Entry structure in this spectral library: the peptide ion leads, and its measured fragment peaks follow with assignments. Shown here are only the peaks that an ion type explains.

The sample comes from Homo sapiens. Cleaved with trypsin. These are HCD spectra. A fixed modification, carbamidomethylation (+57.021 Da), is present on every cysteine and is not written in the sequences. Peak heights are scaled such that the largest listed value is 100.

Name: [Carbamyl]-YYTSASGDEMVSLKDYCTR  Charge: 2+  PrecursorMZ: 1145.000
175.119 15 y1
179.081 50 a1
207.076 82 b1
237.124 10 int YT-CO
247.108 4 int YT-H2O
265.118 5 int YT
276.167 9 y2
370.140 64 b2
436.198 14 y3
453.176 30 b3-H2O
471.187 31 b3
540.208 28 b4-H2O
599.261 98 y4
611.245 25 b5-H2O
697.267 4 y5-NH3
701.328 5 y11 2+
714.288 51 y5
787.353 10 y13 2+
830.871 5 y14 2+
842.380 53 y6
866.393 6 y15 2+
909.913 5 y16 2+
955.472 25 y7
960.429 11 y17 2+
1025.478 10 y8-NH3
1041.960 12 y18 2+
1042.495 100 y8
1136.488 5 prec-NH3 2+
1141.568 46 y9
1272.610 37 y10
1401.655 41 y11
1516.672 13 y12
1556.682 5 y13-NH3
1573.709 46 y13
1575.691 19 b14
1660.733 59 y14
1731.760 28 y15
1919.847 19 y17
Confidence in the match: probable, 90%

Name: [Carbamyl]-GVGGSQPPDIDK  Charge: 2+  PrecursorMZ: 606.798
101.071 3 Imm-Q
115.050 2 int GG
129.102 11 y1-H2O
130.086 2 y1-NH3
147.113 6 y1
157.097 4 int VG
172.108 7 a2
184.072 2 int GGS-H2O
198.087 4 int SQ-H2O
200.103 18 b2
202.082 3 int GGS
213.087 3 int PD
214.119 4 int VGG
216.098 5 int SQ
257.125 21 b3
262.140 8 y2
301.151 2 int VGGS
310.140 10 int PPD
314.146 9 b4
326.171 2 int PDI
330.141 3 int GGSQ
383.168 3 b5-H2O
401.179 2 b5
423.223 7 int PPDI
441.198 4 int PDID
490.251 3 y4
538.251 13 int PPDID
587.304 16 y5
666.347 9 y6-H2O
684.357 100 y6
794.406 3 y7-H2O
795.389 7 y7-NH3
899.448 2 y8
956.468 5 y9
995.480 2 y10-H2O
1013.490 12 y10
Confidence in the match: confident, 99%

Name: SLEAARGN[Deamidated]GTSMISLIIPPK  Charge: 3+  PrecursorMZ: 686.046
102.056 4 Imm-E
104.054 11 Imm-M
129.103 17 y1-H2O
130.087 12 y1-NH3
147.114 26 y1
171.114 5 y3 2+
173.129 60 a2
183.113 3 b2-H2O
183.150 6 int IP-CO
201.087 16 int EA
201.125 36 b2
211.145 10 int IP
226.156 4 y2-H2O
244.167 17 y2
314.208 5 int ISL
323.209 5 y3-H2O
341.220 100 y3
454.306 9 y4
567.388 4 y5
579.766 4 b12-H2O 2+
679.823 4 b14-H2O 2+
680.471 5 y6
767.504 19 y7
828.466 5 y16 2+
863.976 9 y17 2+
880.596 3 y8
928.495 14 y18 2+
1027.495 4 b11-H2O
1045.477 5 b11
1176.523 13 b12
Confidence in the match: confident, 99%

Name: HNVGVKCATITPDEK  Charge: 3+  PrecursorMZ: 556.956
102.056 6 Imm-E
110.072 100 Imm-H
129.103 77 y1-H2O
130.087 17 y1-NH3
133.044 19 Imm-C(cam)
147.114 27 y1
186.124 5 int NV-CO
187.145 8 int TI-CO
204.082 10 int CA-CO
213.088 24 int PD
214.120 9 int NV
215.141 6 int TI
232.077 11 int CA
235.084 9 b2-NH3
252.111 43 b2
258.146 53 y2-H2O
271.142 9 int NVG
276.157 46 y2
314.136 9 int TPD
333.124 6 int CAT
333.169 13 b3-H2O
342.131 10 int PDE
351.179 13 b3
391.184 7 y3
398.203 9 b7 2+
408.201 15 b4
433.723 6 b8 2+
470.229 7 y4-H2O
475.239 7 b9-H2O 2+
479.276 12 a5
488.238 47 y4
507.271 36 b5
551.282 5 prec-NH3 3+
589.286 23 y5
635.368 7 b6
702.372 10 y6
803.420 17 y7
874.454 19 y8
1034.489 8 y9
Confidence in the match: confident, 99%

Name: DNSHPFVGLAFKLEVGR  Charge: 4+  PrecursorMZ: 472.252
110.071 30 Imm-H
120.081 67 Imm-F
175.120 15 y1
202.084 10 a2
232.142 19 y2
242.149 26 int GLA
331.208 34 y3
351.219 34 y6 2+
424.752 36 y7 2+
437.145 18 b4-NH3
454.167 25 b4
460.267 84 y8 2+
516.818 18 y9 2+
545.322 100 y10 2+
573.334 90 y5
594.864 15 y11 2+
668.397 13 y12 2+
698.288 28 b6
701.431 53 y6
716.915 49 y13 2+
848.495 33 y7
Confidence in the match: confident, 99%